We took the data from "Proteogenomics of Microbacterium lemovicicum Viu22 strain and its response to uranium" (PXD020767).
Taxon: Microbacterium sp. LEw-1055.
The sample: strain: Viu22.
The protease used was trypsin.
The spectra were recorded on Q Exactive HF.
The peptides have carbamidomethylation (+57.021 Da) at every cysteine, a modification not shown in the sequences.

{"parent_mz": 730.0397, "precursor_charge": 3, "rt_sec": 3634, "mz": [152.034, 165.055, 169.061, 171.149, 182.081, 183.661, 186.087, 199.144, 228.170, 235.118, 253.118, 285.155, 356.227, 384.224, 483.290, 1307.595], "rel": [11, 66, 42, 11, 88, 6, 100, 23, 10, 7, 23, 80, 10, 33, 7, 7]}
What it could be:
#1 GQVVVKPGSVTPHTNFEGTAY | 90%
Molecular formula: C98H150N26O31 | Precursor error: +0.6 ppm | Bond coverage: 6 of 20 | From protein: Elongation factor Tu (tuf, A0A147F023) | Residues: 293-313
Fragment ions: y1 182.081; y2 253.118; b2 186.087; b3 285.155; b4 384.224; b5 483.290; b2-17 169.061; a4 356.227; int. VV-28 171.149; int. VV 199.144; int. VK 228.170; int. PH 235.118